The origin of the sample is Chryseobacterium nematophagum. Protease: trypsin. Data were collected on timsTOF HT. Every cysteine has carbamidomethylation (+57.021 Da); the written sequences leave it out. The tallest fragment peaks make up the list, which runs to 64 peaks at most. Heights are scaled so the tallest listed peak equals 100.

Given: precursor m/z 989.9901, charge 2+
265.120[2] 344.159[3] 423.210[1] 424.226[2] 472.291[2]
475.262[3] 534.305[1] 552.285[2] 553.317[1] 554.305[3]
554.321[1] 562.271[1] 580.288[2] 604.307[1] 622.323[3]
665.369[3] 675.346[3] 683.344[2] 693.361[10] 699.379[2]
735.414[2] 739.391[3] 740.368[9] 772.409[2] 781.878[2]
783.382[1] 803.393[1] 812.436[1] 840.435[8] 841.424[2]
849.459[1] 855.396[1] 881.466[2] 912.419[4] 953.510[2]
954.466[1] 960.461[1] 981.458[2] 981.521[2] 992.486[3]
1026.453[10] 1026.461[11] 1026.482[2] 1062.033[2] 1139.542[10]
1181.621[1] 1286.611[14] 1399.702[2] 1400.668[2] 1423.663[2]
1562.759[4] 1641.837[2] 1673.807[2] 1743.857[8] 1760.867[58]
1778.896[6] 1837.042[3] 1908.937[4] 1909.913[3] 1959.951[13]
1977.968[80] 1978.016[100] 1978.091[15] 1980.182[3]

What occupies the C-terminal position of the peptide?
R (arginine).

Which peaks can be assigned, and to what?
554.305: y4
683.344: y5
740.368: y6
855.396: y7
912.419: y8
1026.461: y9
1139.542: y10
1286.611: y11
1399.702: y12
1562.759: y13
781.878: y13 2+
1760.867: y15
954.466: y16 2+
693.361: b6
840.435: b7
953.510: b8
562.271: b5-H2O
675.346: b6-H2O
665.369: a6
812.436: a7
424.226: internal YLF
622.323: internal PTYLF

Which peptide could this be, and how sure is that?
AFPTYLFINGDGEEIHR, probability 0.99

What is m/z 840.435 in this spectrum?
You are looking at b7 at m/z 840.435, which corresponds to the first 7 residues (AFPTYLF), charge 1+.

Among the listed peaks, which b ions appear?
b6, b7 and b8.